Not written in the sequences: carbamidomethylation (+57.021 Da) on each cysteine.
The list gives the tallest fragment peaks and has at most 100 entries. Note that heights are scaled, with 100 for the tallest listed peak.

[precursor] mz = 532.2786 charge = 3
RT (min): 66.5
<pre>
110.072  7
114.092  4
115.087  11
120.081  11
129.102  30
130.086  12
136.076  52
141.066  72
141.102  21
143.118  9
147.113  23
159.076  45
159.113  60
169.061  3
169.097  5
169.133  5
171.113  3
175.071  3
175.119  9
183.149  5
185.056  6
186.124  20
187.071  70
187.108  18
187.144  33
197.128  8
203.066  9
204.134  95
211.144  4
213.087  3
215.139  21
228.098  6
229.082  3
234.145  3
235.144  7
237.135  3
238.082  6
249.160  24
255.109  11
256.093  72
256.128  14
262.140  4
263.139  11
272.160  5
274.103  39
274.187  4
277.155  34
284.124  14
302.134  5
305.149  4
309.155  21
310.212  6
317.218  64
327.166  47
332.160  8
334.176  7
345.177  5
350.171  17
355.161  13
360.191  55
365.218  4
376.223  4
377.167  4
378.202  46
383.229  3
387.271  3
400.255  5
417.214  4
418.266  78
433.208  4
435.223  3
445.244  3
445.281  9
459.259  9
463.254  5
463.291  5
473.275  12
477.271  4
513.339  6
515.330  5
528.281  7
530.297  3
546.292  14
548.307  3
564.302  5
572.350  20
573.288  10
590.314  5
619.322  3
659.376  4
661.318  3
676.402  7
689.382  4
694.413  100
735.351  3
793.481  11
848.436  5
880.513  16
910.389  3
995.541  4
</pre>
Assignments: imm. H (110.072), a2 (143.118), b2 (171.113), y1 (175.119), y2 (274.187), y3 (387.271), y5 (515.330), y6 (572.350), b14(2+) (661.318), b9 (910.389)
Suggested sequence: GLDDHESVGIGGAIVR (likely, 65%)
Precursor neutral mass: 1593.814 Da
Another precursor seems to contribute: YPLVDGALSK, charge 2, m/z 531.80; its peaks: y1 (147.113), y2 (234.145), y4 (418.266), b4 (473.275), y6 (590.314), y7 (689.382)

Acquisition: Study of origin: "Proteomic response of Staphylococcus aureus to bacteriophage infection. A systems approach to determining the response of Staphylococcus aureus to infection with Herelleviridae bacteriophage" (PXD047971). The analysed material came from Staphylococcus aureus. Experimental condition: strain: SA191REV (sequence type 239); material: cells; medium: LB. Proteins were subjected to digestion with trypsin. Data acquired on Q Exactive HF.